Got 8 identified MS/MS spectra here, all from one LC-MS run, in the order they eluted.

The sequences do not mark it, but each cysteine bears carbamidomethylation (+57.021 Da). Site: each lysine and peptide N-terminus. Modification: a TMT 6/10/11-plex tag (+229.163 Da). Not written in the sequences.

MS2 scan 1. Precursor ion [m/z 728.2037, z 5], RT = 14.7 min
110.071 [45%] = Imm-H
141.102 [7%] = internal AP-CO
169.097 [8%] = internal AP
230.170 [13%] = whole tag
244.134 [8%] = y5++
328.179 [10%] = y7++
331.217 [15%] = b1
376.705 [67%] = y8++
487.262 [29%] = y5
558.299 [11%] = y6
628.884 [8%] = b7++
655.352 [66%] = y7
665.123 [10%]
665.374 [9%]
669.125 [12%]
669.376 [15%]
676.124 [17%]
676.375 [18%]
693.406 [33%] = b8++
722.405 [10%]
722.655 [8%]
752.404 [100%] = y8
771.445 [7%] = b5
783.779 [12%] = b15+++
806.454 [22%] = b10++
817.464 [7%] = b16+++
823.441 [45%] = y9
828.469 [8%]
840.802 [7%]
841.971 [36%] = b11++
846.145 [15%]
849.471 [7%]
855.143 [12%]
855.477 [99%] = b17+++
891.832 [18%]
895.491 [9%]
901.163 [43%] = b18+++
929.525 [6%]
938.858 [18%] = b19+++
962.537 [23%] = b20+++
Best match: TPTLEQKEPEAPPKDTNHLAPPAPASGR (very high, 99%)
Molecular formula: C152[13C]12H265N40[15N]3O49; Explained intensity: 80%; Backbone bonds with an ion: 15 of 27; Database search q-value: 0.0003; Measured neutral mass: 3635.982 Da; Order taken from the database: P2-E5, Q6-K7, P9-E10, P12-D15, P24-R28

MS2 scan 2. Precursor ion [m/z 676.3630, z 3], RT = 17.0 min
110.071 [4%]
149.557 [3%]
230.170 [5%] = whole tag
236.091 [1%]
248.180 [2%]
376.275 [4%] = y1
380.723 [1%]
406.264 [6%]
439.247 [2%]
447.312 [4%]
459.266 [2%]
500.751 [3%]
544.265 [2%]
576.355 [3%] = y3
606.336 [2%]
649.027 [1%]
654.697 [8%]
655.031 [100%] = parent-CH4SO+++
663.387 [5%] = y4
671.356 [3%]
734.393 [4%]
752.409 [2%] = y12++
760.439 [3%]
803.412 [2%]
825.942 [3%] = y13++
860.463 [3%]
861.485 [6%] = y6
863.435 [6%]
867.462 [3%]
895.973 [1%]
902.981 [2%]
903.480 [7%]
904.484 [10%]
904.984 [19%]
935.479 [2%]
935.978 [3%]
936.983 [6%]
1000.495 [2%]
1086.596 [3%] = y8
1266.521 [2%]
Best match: M[+15.9949]FGFGRPQPTSAEK (high, 85%)
Molecular formula: C85[13C]8H145N21[15N]2O25S; Explained intensity: 53%; Backbone bonds with an ion: 7 of 13; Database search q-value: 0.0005; Measured neutral mass: 2026.067 Da; Order taken from the database: G3-R6, P7-Q8, P9-T10, A12-E13

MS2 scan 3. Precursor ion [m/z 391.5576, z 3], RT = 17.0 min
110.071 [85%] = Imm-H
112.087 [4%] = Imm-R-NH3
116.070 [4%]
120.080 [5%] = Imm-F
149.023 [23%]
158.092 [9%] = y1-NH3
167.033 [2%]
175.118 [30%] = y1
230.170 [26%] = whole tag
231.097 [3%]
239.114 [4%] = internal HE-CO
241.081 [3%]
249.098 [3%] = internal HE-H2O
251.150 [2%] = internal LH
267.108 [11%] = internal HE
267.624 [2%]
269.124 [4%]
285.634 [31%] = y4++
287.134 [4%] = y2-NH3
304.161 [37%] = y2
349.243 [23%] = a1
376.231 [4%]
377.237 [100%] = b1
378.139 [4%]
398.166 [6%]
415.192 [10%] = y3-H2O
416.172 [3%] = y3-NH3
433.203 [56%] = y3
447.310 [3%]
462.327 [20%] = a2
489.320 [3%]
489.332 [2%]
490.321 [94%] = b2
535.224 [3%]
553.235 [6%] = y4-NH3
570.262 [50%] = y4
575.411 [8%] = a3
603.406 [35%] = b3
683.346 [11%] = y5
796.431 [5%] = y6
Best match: FLLHEER (very high, 99%)
Molecular formula: C51[13C]4H86N13[15N]O14; Explained intensity: 91%; Backbone bonds with an ion: 6 of 6; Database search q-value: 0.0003; Measured neutral mass: 1171.651 Da; Order taken from the database: none

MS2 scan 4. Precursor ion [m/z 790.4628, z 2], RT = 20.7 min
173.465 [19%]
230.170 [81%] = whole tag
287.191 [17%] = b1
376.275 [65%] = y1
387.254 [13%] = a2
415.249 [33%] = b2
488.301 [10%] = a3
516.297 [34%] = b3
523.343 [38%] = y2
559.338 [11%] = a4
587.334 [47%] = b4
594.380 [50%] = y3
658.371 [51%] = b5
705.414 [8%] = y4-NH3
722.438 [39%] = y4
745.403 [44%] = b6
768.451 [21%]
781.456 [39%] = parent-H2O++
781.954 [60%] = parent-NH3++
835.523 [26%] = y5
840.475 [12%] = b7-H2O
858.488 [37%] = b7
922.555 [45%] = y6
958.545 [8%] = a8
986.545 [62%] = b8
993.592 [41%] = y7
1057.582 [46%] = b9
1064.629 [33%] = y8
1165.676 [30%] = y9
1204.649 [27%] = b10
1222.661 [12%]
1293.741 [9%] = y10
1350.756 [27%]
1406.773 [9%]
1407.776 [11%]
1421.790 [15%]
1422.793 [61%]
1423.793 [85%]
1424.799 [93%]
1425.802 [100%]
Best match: GQTAASLQAFK (very high, 99%)
Molecular formula: C65[13C]8H120N16[15N]2O20; Explained intensity: 69%; Backbone bonds with an ion: 10 of 10; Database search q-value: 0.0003; Measured neutral mass: 1578.911 Da; Order taken from the database: none

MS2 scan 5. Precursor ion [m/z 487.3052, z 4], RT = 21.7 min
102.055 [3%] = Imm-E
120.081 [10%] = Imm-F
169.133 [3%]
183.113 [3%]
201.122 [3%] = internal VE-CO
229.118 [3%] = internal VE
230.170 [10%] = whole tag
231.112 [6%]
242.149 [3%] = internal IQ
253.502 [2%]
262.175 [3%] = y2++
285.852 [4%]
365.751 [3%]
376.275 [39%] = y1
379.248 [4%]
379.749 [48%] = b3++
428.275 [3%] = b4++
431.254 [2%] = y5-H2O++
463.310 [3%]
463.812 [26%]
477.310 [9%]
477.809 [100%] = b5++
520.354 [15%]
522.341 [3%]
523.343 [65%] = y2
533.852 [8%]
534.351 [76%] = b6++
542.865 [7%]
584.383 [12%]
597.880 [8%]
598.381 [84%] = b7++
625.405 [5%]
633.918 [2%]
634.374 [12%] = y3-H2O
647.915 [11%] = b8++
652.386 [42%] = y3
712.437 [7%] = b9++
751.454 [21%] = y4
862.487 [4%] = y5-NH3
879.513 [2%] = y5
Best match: NGKPVIQVEFK (very high, 99%)
Molecular formula: C82[13C]12H155N18[15N]3O22; Explained intensity: 82%; Backbone bonds with an ion: 8 of 10; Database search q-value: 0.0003; Measured neutral mass: 1945.192 Da; Order taken from the database: N1-K3

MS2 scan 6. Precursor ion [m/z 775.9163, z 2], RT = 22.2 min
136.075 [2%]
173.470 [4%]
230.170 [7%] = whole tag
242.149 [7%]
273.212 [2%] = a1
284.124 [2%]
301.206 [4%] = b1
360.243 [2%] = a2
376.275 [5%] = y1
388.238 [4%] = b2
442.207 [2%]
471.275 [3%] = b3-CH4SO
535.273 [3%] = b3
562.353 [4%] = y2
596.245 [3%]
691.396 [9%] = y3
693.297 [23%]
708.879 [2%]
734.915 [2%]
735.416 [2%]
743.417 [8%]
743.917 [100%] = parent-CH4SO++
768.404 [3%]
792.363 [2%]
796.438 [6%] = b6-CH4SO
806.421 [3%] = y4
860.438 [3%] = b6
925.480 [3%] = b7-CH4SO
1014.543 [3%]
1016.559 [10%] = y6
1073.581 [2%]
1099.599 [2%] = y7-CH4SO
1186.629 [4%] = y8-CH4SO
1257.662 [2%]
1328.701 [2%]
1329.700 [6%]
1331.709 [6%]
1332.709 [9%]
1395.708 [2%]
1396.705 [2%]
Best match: ASM[+15.9949]PLDEWK (very high, 99%)
Molecular formula: C64[13C]8H113N13[15N]2O20S; Explained intensity: 64%; Backbone bonds with an ion: 7 of 8; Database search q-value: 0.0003; Measured neutral mass: 1549.818 Da; Order taken from the database: P4-L5

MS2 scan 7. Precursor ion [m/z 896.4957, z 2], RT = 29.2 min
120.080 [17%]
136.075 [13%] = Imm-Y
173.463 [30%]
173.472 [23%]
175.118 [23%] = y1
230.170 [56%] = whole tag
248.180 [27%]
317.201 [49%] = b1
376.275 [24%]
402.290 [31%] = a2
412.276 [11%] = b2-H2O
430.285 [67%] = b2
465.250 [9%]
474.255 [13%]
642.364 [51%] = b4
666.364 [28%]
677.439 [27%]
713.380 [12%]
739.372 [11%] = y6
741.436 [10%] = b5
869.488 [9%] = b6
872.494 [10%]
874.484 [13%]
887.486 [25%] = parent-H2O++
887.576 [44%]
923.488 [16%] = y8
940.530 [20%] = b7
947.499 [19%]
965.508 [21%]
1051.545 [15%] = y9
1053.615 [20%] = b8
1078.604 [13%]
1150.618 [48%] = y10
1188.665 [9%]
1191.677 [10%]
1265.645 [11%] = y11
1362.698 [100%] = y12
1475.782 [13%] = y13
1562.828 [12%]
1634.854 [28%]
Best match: SLPDVQAIYSNVTR (very high, 99%)
Molecular formula: C76[13C]4H131N20[15N]O25; Explained intensity: 61%; Backbone bonds with an ion: 9 of 13; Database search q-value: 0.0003; Measured neutral mass: 1790.977 Da; Order taken from the database: Y9-T13

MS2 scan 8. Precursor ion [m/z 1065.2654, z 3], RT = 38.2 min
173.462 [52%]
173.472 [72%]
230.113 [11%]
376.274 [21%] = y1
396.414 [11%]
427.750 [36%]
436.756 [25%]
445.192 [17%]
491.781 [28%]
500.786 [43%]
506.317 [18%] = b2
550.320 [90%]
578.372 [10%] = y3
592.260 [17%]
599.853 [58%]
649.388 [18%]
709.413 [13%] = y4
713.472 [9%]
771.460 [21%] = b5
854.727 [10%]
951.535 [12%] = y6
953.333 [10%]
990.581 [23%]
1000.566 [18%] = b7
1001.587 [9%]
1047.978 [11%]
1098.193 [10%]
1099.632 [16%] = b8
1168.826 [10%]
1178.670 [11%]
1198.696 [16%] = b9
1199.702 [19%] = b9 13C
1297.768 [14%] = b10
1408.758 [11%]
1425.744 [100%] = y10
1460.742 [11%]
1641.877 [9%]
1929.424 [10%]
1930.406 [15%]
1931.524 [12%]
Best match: YLPPATQVVVVSATLPYDVLEMTTK (high, 90%)
Molecular formula: C142[13C]8H243N29[15N]2O42S; Explained intensity: 30%; Backbone bonds with an ion: 11 of 24; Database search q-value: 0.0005; Measured neutral mass: 3192.774 Da; Order taken from the database: Y1-L2, P3-A5, T6-Q7, V11-L15, P16-V19, L20-E21

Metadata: The sample comes from Thermochaetoides thermophila. Enzyme: trypsin. Recorded with HCD fragmentation (instrument: Q Exactive Plus).